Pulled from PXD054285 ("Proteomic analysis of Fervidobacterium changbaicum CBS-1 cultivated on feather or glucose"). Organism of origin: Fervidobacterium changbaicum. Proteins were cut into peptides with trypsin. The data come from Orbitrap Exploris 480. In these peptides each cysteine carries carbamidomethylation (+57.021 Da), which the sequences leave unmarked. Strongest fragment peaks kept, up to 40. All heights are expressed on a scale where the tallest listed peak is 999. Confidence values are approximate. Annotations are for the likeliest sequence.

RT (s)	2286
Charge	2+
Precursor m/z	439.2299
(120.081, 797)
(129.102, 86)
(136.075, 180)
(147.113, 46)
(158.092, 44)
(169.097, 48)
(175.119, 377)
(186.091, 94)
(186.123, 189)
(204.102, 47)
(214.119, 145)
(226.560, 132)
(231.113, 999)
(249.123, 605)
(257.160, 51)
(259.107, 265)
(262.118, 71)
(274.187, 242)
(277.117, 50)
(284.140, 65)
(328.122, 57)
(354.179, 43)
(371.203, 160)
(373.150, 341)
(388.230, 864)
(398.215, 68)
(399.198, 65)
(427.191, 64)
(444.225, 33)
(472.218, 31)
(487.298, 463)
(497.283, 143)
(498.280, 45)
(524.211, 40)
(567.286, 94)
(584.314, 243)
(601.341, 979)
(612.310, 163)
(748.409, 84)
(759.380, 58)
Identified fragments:
- 175.12: y1 +R
- 274.19: y2 +V
- 388.23: y3 +N
- 487.30: y4 +V
- 601.34: y5 +N
- 748.41: y6 +F
- 277.12: b2 +EF
- 158.09: y1-17
- 257.16: y2-17
- 371.20: y3-17
- 584.31: y5-17
- 259.11: b2-18
- 373.15: b3-18
- 472.22: b4-18
- 249.12: a2
- 186.12: int(NV-28)
- 214.12: int(NV)
- 262.12: int(FN)
- 120.08: immonium F
Rank 1: EFNVNVR
Match probability: 0.99
Other contenders: none
Mods: none; Elemental formula: C38H60N12O12; Monoisotopic mass: 876.4454 Da; Error: -0.1 ppm; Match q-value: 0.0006